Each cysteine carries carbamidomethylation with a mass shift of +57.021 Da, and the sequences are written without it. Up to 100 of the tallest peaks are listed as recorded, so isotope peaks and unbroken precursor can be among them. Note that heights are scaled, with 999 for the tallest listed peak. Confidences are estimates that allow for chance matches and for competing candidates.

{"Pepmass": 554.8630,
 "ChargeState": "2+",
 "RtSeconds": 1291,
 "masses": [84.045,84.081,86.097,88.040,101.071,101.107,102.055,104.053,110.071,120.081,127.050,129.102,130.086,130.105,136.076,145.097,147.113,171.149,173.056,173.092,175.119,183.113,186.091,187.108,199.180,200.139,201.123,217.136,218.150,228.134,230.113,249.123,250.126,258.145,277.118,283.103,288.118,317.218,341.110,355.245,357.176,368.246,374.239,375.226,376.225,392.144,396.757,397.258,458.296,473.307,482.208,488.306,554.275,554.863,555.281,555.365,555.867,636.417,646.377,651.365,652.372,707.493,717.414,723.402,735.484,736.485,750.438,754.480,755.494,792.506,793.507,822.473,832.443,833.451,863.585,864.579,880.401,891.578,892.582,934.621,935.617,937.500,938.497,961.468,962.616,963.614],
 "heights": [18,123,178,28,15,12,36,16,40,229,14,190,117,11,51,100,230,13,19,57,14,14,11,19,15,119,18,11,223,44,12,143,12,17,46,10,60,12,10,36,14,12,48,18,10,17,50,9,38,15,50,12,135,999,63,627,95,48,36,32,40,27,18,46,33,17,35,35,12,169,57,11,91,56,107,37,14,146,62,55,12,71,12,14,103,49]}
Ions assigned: 554.863 = parent²⁺ | 555.365 = parent²⁺ 13C | 147.113 = y(1) | 218.150 = y(2) | 129.102 = y(1)-H2O | 86.097 = Imm-L/I | 792.506 = b(8) | 891.578 = b(9) | 84.081 = Imm-K-NH3 | 200.139 = y(2)-H2O | 130.086 = y(1)-NH3 | 863.585 = a(9) | 962.616 = b(10) | 555.867 = parent²⁺ 13C2 | 892.582 = b(9) 13C | 793.507 = b(8) 13C | 934.621 = a(10) | 396.757 = b(8)²⁺ | 963.614 = b(10) 13C | 636.417 = b(6) | 374.239 = y(4) | 228.134 = GVA internal | 355.245 = b(3) | 754.480 = y(8) | 735.484 = b(7) | 707.493 = a(7) | 201.123 = y(2)-NH3 | 736.485 = b(7) 13C | 473.307 = y(5) | 171.149 = a(2) | 368.246 = b(7)²⁺ | 101.107 = Imm-K | 317.218 = y(3) | 935.617 = a(10) 13C | 130.105 = y(1)-H2O 13C | 397.258 = b(8)²⁺ 13C
Assignment: VVRPALVGVAK (confidence 99%)
Chemical formula: C51H93N15O12 | Theoretical neutral mass: 1107.7128 Da | Bonds covered: 6 of 10 | Source protein: GrpE protein homolog (NEZAVI_LOCUS1790, A0A9P0DYV4) | Protein positions: 227-237 | Taxon: Nezara viridula | Measured neutral mass: 1107.711 Da

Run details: The sample derives from Nezara viridula. Recorded for this sample: material: salivary glands; sex and stage: mature female; extract: soluble protein extract, trypsin digest. Proteolysis was carried out with trypsin. What were the spectra measured on? Q Exactive Plus.